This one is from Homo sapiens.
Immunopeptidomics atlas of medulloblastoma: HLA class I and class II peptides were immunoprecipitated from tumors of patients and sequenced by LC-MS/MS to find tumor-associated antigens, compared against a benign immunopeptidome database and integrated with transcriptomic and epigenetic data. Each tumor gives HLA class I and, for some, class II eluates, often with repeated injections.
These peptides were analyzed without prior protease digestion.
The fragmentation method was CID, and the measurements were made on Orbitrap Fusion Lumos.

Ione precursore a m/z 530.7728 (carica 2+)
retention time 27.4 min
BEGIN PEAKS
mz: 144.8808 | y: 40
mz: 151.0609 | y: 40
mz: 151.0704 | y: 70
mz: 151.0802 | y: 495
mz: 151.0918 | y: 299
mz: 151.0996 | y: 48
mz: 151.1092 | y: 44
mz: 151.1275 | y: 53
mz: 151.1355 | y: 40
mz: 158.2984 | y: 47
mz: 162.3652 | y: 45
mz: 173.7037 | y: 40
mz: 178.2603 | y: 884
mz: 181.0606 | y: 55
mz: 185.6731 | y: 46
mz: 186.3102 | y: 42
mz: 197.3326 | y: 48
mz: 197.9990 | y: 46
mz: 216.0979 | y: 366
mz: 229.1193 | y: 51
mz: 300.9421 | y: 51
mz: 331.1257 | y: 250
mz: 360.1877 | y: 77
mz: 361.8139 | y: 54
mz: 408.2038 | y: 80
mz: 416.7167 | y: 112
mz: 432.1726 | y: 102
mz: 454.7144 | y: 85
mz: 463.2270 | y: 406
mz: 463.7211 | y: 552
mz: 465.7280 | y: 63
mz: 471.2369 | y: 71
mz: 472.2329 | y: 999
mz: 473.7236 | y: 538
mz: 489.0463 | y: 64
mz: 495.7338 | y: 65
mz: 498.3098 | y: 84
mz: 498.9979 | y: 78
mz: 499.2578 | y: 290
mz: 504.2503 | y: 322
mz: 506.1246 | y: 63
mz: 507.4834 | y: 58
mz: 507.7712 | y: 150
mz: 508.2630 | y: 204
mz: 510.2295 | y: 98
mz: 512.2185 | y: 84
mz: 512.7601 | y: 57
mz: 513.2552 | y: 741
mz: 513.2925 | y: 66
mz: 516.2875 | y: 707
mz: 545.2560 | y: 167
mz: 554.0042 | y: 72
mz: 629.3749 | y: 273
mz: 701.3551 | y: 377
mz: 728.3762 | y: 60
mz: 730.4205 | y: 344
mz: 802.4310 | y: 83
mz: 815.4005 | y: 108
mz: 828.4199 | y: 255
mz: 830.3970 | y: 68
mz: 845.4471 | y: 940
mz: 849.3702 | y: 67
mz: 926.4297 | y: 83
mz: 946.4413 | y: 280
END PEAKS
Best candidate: SQDTIRNQV - 99%
Formula: C42H73N15O17 | Intensity explained: 51% | Protein match: UBX domain-containing protein 6 (UBXN6, Q9BZV1) | Protein positions: 75-83 | Measured neutral mass: 1059.531 Da | Residues the ladder does not order: S1-Q2
Peaks accounted for: 216.0979 -> b2, 229.1193 -> y2-NH3, 331.1257 -> b3, 360.1877 -> y3, 408.2038 -> b7^2, 432.1726 -> b4, 463.2270 -> b8-H2O^2, 463.7211 -> b8-NH3^2, 472.2329 -> b8^2, 499.2578 -> y4-NH3, 516.2875 -> y4, 545.2560 -> b5, 629.3749 -> y5, 701.3551 -> b6, 730.4205 -> y6, 815.4005 -> b7, 828.4199 -> y7-NH3, 845.4471 -> y7, 926.4297 -> b8-NH3